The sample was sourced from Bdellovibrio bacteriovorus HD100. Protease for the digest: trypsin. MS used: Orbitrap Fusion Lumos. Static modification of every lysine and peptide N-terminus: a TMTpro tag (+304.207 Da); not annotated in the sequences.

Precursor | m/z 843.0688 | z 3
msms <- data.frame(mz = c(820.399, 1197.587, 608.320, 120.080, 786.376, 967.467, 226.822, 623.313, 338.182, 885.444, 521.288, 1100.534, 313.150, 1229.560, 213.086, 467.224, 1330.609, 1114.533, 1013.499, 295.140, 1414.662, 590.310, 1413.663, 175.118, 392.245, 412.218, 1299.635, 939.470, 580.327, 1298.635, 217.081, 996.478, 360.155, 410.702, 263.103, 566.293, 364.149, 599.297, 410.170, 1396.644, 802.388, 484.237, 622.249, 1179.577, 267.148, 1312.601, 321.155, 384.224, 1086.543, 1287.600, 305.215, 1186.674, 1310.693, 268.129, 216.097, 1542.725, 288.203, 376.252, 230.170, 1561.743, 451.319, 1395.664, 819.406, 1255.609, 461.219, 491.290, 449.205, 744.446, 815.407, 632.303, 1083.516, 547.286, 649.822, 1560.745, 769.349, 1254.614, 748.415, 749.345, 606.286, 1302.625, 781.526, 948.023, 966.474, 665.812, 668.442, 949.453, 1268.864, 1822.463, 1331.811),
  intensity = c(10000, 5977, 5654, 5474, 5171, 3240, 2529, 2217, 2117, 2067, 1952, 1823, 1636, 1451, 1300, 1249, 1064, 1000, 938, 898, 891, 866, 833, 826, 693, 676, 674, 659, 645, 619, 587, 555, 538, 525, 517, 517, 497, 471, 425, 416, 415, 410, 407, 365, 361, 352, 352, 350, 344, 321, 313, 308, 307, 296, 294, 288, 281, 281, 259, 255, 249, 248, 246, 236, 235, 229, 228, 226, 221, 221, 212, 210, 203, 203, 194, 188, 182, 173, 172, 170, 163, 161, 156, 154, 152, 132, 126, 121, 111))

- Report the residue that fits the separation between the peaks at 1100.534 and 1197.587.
  The residue matching the gap of 97.053 is proline (P), residue mass 97.053.

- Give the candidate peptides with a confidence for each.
  SESPDFFDTPSQVYGVEYR (99%)

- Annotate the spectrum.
  b5+	820.40
y10+	1197.59
b3+	608.32
imm. F	120.08
y6+	786.38
b6+	967.47
y5+	623.31
y2+	338.18
y7+	885.44
b2+	521.29
y9+	1100.53
int. PSQ	313.15
b8+	1229.56
int. PD	213.09
y3+	467.22
b9+	1330.61
b7+	1114.53
y8+	1013.50
int. PSQ-H2O	295.14
y12+ M+1	1414.66
b3-H2O+	590.31
y12+	1413.66
y1+	175.12
b1+	392.25
int. PSQV	412.22
y11+ M+1	1299.64
a6+	939.47
a3+	580.33
y11+	1298.64
int. ES	217.08
y8-NH3+	996.48
int. PDF	360.16
int. DF	263.10
y4+	566.29
int. FDT	364.15
y10++	599.30
int. DFF	410.17
y12-NH3+	1396.64
b5-H2O+	802.39
int. PDFFD	622.25
y10-H2O+	1179.58
b9-H2O+	1312.60
y2-NH3+	321.16
a7+	1086.54
intact tag	305.22
int. SQ	216.10
y13-H2O+	1542.73
int. YGVE	449.21
int. PSQVYG	632.30
y9-NH3+	1083.52
y11++	649.82
y6-NH3+	769.35
y5-NH3+	606.29
b6-H2O+	949.45

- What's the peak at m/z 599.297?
  m/z 599.297 is due to y10++, that is, the last 10 residues (PSQVYGVEYR), charge 2+.